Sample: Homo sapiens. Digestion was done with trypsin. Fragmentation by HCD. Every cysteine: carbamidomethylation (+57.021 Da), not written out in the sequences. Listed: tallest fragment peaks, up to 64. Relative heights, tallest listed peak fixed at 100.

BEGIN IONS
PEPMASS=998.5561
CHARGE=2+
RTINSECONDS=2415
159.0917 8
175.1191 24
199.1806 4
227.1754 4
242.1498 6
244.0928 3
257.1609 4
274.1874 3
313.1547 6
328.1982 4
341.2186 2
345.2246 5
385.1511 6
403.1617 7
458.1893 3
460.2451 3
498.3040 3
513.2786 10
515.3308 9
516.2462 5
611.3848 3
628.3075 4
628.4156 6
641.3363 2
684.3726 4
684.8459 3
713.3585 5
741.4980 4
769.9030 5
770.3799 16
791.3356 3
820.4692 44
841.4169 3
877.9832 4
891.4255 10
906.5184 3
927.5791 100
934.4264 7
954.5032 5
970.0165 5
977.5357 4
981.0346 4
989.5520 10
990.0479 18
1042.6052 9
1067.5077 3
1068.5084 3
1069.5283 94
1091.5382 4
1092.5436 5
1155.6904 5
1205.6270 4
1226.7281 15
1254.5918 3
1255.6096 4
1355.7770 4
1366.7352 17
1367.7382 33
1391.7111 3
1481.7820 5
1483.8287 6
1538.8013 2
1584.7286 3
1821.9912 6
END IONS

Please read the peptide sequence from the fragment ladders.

Precursor m/z 998.5561, charge 2+, neutral mass 1995.098 Da.

y series, read from the C-terminus, beginning at water plus a proton (19.018):
y1 175.1191: +156.1013 = R
y2 274.1874: +99.0683 = V
y3 345.2246: +71.0372 = A
y5 515.3308: +170.1062 = a gap, perhaps A + V, or G + L/I
y6 628.4156: +113.0848 = L/I
y7 741.4980: +113.0824 = L/I
y8 927.5791: +186.0811 = W
y9 1042.6052: +115.0261 = D
y10 1155.6904: +113.0852 = L/I
y11 1226.7281: +71.0377 = A
y12 1355.7770: +129.0489 = E
y13 1483.8287: +128.0517 = Q
Gap from the last y ion to MH+: 512.28 = a gap, left open

In the b series, reading runs from the N-terminus and begins at a proton (1.007):
b2 242.1498: +241.1425 = a gap, perhaps L/I + Q
b4 513.2786: +271.1288 = a gap, perhaps D + R
b5 641.3363: +128.0577 = Q
b6 770.3799: +129.0436 = E
b7 841.4169: +71.0370 = A
b8 954.5032: +113.0863 = L/I
b9 1069.5283: +115.0251 = D
b10 1255.6096: +186.0813 = W
b12 1481.7820: +226.1724 = maybe L/I + L/I
b13 1538.8013: +57.0193 = G
b? 1821.9912: +283.1899 = a gap, left open
(MH+ - H2O) less the final b ion: 156.10 = R

The complement of y 345.2246 lies 113.09 from b 1538.8013: L/I

These singly charged ions give only part of the sequence: (241.1425 Da)(271.1288 Da)QEALDWLLGLAVR. L is written for L/I.

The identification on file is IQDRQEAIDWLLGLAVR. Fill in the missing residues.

IQ accounts for the 241.1425 gap (calc. 241.143).
DR accounts for the 271.1288 gap (calc. 271.128).
The peptide's calculated mass is 1995.090 Da.

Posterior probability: 99%
Peak identities: 159.09 [imm(W)] | 175.12 [y1] | 199.18 [internal-LL-CO] | 227.18 [internal-LL] | 242.15 [b2] | 244.09 [internal-QD] | 257.16 [y2-NH3] | 274.19 [y2] | 328.20 [y3-NH3] | 341.22 [internal-GLAV] | 345.22 [y3] | 498.30 [y5-NH3] | 513.28 [b4] | 515.33 [y5] | 611.38 [y6-NH3] | 628.31 [b10 2+] | 628.42 [y6] | 641.34 [b5] | 684.85 [b11 2+] | 741.50 [y7] | 769.90 [b13 2+] | 770.38 [b6] | 820.47 [y14 2+] | 841.42 [b7] | 877.98 [y15 2+] | 927.58 [y8] | 954.50 [b8] | 989.55 [precursor-H2O 2+] | 990.05 [precursor-NH3 2+] | 1042.61 [y9] | 1069.53 [b9] | 1155.69 [y10] | 1226.73 [y11] | 1255.61 [b10] | 1355.78 [y12] | 1481.78 [b12] | 1483.83 [y13] | 1538.80 [b13] | 1821.99 [b16]